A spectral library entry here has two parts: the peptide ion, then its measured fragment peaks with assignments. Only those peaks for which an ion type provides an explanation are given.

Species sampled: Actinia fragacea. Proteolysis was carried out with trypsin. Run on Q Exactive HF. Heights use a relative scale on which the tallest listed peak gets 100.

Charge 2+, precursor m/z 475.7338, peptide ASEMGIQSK
<peaks>
- 101.071 → 13 Imm-Q
- 102.055 → 31 Imm-E
- 104.052 → 17 Imm-M
- 129.102 → 100 y1-H2O
- 130.086 → 30 y1-NH3
- 131.081 → 20 a2
- 141.065 → 12 b2-H2O
- 147.112 → 49 y1
- 159.075 → 24 b2
- 234.144 → 26 y2
- 270.106 → 23 b3-H2O
- 288.116 → 10 b3
- 329.179 → 9 IQS internal
- 344.191 → 10 y3-H2O
- 345.174 → 14 y3-NH3
- 362.200 → 20 y3
- 532.306 → 59 y5
- 663.344 → 40 y6
- 792.384 → 18 y7
- 879.413 → 10 y8
</peaks>
Probability correct: 0.99

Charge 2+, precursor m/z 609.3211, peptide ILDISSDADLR
<peaks>
- 158.092 → 10 y1-NH3
- 173.128 → 46 IS-CO internal
- 175.118 → 37 y1
- 199.180 → 63 a2
- 201.123 → 48 IS internal
- 227.175 → 30 b2
- 229.117 → 19 LD internal
- 288.202 → 68 y2
- 342.201 → 46 b3
- 474.265 → 15 y4
- 589.292 → 8 y5
- 676.325 → 20 y6
- 763.356 → 68 y7
- 876.438 → 33 y8
- 991.468 → 100 y9
- 1104.548 → 15 y10
</peaks>
Probability correct: 0.99